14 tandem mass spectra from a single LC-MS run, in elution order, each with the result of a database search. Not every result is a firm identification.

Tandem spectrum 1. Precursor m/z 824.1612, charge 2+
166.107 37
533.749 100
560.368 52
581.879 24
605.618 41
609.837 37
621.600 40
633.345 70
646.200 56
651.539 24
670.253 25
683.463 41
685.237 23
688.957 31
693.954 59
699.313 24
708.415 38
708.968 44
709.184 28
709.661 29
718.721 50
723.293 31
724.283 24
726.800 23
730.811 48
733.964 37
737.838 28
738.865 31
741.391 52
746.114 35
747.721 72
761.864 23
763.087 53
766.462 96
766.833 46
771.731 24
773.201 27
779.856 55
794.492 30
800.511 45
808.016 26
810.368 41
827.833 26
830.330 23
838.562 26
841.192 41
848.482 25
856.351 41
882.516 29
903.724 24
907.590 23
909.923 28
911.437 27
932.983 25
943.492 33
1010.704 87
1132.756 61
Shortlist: unidentified

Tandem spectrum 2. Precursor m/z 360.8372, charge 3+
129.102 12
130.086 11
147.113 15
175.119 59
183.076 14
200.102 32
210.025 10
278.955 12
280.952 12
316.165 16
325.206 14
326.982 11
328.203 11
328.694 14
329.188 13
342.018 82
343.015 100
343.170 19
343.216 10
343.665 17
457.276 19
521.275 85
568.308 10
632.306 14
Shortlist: unidentified

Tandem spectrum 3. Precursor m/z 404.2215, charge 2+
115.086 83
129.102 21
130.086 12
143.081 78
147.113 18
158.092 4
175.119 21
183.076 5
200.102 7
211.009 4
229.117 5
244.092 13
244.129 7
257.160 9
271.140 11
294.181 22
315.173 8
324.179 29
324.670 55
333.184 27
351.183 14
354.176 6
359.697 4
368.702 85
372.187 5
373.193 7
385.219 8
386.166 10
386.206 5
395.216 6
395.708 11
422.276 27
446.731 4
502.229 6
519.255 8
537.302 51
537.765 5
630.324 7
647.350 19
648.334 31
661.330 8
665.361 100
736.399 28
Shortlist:
1) AAQDKFK, probability 0.90
Modifications: none | Formula: C36H58N10O11 | Intensity explained: 87%
Assigned peaks: 115.086 = a2+, 129.102 = y1-H2O+, 130.086 = y1-NH3+, 143.081 = b2+, 147.113 = y1+, 200.102 = AQ internal, 244.092 = QD internal, 244.129 = DK internal, 271.140 = b3+, 294.181 = y2+, 324.179 = y5-H2O++, 324.670 = y5-NH3++, 333.184 = y5++, 359.697 = y6-H2O++, 368.702 = y6++, 372.187 = QDK internal, 386.166 = b4+, 395.216 = p-H2O++, 395.708 = p-NH3++, 422.276 = y3+, 519.255 = QDKF internal, 537.302 = y4+, 647.350 = y5-H2O+, 648.334 = y5-NH3+, 661.330 = b6+, 665.361 = y5+, 736.399 = y6+

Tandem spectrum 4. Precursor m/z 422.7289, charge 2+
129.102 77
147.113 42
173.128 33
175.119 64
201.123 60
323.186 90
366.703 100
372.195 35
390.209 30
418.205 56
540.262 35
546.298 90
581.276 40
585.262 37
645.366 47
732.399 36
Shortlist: no reliable match

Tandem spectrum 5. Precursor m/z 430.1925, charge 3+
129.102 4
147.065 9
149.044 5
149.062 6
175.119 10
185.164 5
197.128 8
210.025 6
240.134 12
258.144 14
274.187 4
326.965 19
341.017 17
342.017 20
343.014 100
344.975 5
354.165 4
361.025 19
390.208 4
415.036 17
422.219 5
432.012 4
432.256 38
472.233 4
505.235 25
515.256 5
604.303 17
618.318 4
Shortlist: none found

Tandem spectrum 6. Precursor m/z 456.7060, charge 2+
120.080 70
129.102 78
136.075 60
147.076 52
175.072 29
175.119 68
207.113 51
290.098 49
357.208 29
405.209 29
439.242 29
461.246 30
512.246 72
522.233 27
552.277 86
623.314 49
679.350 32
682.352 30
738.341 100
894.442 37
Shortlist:
1) SSDAFTER, probability 0.90
Modifications: none | Formula: C37H57N11O16 | Intensity explained: 53%
Assigned peaks: 120.080 = F immonium, 147.076 = a2+, 175.072 = b2+, 175.119 = y1+, 290.098 = b3+, 405.209 = y3+, 552.277 = y4+, 623.314 = y5+, 738.341 = y6+

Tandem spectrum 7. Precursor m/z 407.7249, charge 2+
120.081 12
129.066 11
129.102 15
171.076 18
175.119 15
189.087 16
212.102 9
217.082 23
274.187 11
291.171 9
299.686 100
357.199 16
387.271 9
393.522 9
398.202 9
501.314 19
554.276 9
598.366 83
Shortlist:
1) TDPNLVR, probability 0.95
Modifications: none | Formula: C34H59N11O12 | Intensity explained: 79%
Assigned peaks: 175.119 = y1+, 189.087 = a2+, 212.102 = PN internal, 217.082 = b2+, 274.187 = y2+, 291.171 = y5-NH3++, 299.686 = y5++, 357.199 = y6++, 387.271 = y3+, 501.314 = y4+, 598.366 = y5+

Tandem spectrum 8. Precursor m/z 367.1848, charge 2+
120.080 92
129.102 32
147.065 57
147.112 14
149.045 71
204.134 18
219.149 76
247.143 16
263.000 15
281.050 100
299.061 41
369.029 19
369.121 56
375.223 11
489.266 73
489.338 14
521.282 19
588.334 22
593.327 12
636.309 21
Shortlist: not identified

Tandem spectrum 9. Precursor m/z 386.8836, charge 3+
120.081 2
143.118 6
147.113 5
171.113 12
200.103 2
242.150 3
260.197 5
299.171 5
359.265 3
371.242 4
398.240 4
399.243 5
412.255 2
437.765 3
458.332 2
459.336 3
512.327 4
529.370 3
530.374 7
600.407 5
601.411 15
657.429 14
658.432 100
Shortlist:
1) LEEEGNKVLK, probability 0.90
Modifications: none | Formula: C50H87N13O18 | Intensity explained: 6%
Assigned peaks: 147.113 = y1+, 260.197 = y2+, 359.265 = y3+

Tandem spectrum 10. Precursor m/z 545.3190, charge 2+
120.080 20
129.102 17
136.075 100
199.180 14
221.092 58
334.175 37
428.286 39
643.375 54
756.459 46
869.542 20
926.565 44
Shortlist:
1) SVFLVGPDKK, probability 0.60
Assigned peaks: 120.080 = F immonium, 129.102 = y1-H2O+, 334.175 = b3+, 643.375 = y6+, 756.459 = y7+

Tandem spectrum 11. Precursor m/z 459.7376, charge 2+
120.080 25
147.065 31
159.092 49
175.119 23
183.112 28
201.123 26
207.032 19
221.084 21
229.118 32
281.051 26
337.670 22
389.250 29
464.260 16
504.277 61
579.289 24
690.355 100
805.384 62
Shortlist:
1) LDWDTLR, probability 0.95
Modifications: none | Formula: C41H63N11O13 | Intensity explained: 64%
Assigned peaks: 159.092 = W immonium, 175.119 = y1+, 201.123 = a2+, 229.118 = b2+, 389.250 = y3+, 504.277 = y4+, 690.355 = y5+, 805.384 = y6+

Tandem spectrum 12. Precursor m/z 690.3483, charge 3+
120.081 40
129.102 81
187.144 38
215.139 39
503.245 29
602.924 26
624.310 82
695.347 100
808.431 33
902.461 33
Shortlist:
1) LTVQNKDEFGELATSFNR, probability 0.60
Assigned peaks: 120.081 = F immonium, 187.144 = a2+, 215.139 = b2+, 624.310 = y5+, 695.347 = y6+, 808.431 = y7+

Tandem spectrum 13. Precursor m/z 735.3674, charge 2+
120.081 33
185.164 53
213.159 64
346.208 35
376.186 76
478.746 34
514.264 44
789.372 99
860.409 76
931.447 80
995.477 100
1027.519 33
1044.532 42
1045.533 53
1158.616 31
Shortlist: unassigned
A peptide near this m/z would explain some peaks: VILSQQM[Oxidation]ASAIIAAGQEEAQK/3 at m/z 734.72, with 213.159 = b2+, 346.208 = y3+, 789.372 = y7+, 860.409 = y8+, 931.447 = y9+, 1044.532 = y10+, 1045.533 = b10+, 1158.616 = b11+

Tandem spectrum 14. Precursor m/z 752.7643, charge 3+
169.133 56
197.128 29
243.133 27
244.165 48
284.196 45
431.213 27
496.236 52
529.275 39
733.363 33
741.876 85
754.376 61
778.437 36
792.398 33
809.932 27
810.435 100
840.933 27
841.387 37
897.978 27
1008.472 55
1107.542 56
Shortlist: no confident match

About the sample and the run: Metaproteomic analysis of biological traces recovered from historical garments to identify proteins from humans, microbes and other organisms. Thirteen textile samples were analysed. Proteins briefly run into SDS-PAGE, excised as a single band, trypsin-digested; peptides analysed by LC-MS/MS on an Orbitrap Astral. Protein cleavage by trypsin. The instrument used was Orbitrap Astral.